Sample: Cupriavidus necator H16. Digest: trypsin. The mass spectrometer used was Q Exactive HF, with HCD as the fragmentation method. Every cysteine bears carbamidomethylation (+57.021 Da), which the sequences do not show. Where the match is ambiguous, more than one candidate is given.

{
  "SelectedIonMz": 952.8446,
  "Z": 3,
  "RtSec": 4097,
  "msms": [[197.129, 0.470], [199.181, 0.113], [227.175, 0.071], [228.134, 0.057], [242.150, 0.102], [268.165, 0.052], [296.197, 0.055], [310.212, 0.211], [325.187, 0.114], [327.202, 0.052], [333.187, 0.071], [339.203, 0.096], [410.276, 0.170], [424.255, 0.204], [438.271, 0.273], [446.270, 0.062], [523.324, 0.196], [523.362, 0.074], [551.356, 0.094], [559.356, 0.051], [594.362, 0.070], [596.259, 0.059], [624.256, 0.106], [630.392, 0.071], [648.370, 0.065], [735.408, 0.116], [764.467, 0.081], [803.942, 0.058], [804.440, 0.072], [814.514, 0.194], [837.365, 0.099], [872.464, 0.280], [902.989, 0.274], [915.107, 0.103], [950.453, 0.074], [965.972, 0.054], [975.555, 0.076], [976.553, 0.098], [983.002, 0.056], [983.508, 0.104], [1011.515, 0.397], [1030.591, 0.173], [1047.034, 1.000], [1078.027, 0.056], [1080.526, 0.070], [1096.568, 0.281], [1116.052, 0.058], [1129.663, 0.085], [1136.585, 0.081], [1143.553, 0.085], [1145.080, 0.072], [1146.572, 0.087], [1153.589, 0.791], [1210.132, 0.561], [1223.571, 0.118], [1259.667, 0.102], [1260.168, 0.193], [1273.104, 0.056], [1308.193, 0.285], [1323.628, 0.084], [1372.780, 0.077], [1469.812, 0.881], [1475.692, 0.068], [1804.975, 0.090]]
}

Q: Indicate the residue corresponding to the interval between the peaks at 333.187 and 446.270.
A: Observed 113.083, residue mass 113.084, matched to leucine or isoleucine (L/I).

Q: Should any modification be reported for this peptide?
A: None.

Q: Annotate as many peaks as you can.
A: 333.187 y3, 446.270 y4, 559.356 y5, 630.392 y6, 814.514 y8, 1030.591 y10, 1129.663 y11, 1469.812 y14, 735.408 y14++, 803.942 y15++, 1804.975 y17, 902.989 y17++, 983.002 y18++, 1011.515 y19++, 1047.034 y20++, 1096.568 y21++, 1153.589 y22++, 1210.132 y23++, 1259.667 y24++, 1308.193 y25++, 872.464 y25+++, 242.150 b3, 339.203 b4, 438.271 b5, 551.356 b6, 764.467 b8, 1145.080 y22-NH3++, 648.370 b7-NH3, 410.276 a5, 523.362 a6, 197.129 internal-PV, 199.181 internal-LL-CO, 227.175 internal-LL, 228.134 internal-IN, 268.165 internal-GLP, 310.212 internal-LPV, 327.202 internal-VIN, 424.255 internal-PVIN, 523.324 internal-PVINV, 594.362 internal-PVINVA, 804.440 y15++ isotope, 983.508 y18++ isotope, 1260.168 y24++ isotope

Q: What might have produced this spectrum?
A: {"AGLPVINVAGCPTHPGWVTDALALLSAR": 0.99}